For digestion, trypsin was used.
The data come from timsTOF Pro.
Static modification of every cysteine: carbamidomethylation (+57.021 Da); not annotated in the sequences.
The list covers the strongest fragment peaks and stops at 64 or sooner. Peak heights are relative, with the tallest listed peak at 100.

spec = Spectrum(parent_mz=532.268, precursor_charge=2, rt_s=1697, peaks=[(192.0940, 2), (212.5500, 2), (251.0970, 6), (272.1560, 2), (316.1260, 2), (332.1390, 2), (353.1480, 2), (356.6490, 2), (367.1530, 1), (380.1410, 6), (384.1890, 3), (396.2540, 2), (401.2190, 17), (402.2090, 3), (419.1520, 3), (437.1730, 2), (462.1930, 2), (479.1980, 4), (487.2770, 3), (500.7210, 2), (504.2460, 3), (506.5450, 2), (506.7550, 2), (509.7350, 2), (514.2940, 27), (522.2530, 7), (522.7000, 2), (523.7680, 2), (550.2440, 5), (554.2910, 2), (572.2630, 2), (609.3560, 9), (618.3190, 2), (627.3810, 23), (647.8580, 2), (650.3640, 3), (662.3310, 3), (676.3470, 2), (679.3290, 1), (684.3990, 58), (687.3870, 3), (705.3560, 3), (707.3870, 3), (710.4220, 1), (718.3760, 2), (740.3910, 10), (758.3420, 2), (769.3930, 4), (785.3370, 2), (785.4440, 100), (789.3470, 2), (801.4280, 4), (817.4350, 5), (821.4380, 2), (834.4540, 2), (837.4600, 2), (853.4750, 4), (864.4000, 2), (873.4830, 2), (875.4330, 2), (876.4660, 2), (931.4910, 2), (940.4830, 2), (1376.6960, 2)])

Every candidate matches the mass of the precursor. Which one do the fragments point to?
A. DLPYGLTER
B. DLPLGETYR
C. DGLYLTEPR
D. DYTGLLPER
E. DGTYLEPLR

D, namely DYTGLLPER. Count of matched b and y ions: 0 for A, 0 for B, 1 for C, 8 for D and 4 for E.

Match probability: 99%
Annotated peaks:
a(2)	251.0970
internal TGL	272.1560
b(3)	380.1410
y(3)-17	384.1890
y(3)	401.2190
b(4)-18	419.1520
b(4)	437.1730
y(4)	514.2940
a(5)	522.2530
parent-17^2	523.7680
b(5)	550.2440
y(5)-18	609.3560
y(5)	627.3810
y(6)	684.3990
y(7)	785.4440
y(8)-17	931.4910